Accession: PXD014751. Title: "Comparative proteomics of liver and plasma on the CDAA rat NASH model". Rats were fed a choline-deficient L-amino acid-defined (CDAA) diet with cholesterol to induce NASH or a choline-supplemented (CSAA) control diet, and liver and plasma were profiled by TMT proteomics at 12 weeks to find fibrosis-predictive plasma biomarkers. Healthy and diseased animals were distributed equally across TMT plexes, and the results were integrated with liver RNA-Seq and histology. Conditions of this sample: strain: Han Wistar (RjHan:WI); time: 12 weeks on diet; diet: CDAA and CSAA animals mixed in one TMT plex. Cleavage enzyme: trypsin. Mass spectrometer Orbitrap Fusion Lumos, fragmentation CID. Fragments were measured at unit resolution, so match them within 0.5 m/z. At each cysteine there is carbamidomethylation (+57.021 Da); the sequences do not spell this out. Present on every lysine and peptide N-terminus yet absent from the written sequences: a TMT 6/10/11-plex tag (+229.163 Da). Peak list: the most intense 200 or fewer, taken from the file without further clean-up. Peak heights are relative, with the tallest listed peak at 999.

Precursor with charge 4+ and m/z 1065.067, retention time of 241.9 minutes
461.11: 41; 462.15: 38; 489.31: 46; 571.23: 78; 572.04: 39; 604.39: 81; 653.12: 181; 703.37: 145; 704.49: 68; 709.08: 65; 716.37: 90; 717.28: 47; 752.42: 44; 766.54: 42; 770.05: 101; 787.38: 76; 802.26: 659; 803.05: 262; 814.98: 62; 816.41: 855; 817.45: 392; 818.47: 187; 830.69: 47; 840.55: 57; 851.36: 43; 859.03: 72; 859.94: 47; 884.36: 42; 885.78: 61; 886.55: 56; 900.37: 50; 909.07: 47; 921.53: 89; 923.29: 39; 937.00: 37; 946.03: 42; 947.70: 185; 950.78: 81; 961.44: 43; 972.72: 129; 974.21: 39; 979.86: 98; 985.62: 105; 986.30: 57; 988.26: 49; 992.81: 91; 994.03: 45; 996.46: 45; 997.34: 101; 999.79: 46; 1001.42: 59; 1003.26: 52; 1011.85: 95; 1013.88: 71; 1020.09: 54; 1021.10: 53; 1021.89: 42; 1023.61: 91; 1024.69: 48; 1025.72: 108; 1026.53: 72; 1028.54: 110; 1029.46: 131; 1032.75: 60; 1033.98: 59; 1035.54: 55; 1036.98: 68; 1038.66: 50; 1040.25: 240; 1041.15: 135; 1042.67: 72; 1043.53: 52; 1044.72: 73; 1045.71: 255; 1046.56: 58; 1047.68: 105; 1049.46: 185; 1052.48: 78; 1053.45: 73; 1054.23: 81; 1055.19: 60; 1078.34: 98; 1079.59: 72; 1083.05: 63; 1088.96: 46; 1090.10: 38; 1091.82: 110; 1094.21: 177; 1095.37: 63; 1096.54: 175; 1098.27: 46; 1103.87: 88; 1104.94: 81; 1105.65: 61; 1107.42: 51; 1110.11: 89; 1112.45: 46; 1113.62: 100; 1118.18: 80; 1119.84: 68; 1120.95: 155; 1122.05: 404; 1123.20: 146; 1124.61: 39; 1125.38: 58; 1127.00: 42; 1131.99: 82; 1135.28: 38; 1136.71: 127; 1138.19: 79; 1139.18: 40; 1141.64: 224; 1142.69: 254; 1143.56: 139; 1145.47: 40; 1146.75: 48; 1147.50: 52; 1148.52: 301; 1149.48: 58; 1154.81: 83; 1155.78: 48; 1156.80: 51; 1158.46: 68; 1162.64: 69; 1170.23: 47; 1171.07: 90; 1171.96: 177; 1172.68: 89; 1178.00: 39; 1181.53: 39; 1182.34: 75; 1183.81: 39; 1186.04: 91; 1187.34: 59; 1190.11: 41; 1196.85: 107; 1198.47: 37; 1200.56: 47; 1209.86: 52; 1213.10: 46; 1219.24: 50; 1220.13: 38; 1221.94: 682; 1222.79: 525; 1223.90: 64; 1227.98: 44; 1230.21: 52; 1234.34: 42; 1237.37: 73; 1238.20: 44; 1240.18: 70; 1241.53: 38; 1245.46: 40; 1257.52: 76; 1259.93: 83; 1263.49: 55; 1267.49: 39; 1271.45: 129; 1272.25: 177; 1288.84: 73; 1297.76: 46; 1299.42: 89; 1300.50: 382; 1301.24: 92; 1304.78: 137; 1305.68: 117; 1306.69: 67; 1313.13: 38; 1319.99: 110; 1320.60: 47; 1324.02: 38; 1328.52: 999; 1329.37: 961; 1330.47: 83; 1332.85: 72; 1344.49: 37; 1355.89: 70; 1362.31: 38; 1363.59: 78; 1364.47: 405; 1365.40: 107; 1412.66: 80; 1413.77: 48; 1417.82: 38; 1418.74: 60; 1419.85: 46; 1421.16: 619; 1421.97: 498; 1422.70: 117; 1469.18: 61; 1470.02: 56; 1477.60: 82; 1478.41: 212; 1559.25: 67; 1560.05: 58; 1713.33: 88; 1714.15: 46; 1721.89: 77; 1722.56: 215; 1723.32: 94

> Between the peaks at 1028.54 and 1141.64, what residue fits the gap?
Measured gap 113.10 versus residue mass 113.08: a match to leucine or isoleucine (L/I).

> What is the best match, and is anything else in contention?
NIM[+15.9949]VIPDLYLNAGGVTVSYFEWLKNLNHVSYGR, probability 0.99

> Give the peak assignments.
604.39  b3
703.37  b4
704.49  b4 isotope
816.41  b5
817.45  b5 isotope
947.70  y23^3+
1028.54  b7
1078.34  y15^2+
1122.05  y16^2+
1141.64  b8
1171.07  y17^2+
1221.94  y18^2+
1271.45  y19^2+
1304.78  b9
1305.68  b9 isotope
1328.52  y21^2+
1417.82  b10
1421.16  b23^2+ or y23^2+
1477.60  y24^2+

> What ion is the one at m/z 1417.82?
m/z 1417.82 is due to b10, that is, the first 10 residues (NIMVIPDLYL), charge 1+.

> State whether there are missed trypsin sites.
1 in total, after K24.

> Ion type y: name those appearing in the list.
y15, y16, y17, y18, y19, y21, y23 and y24.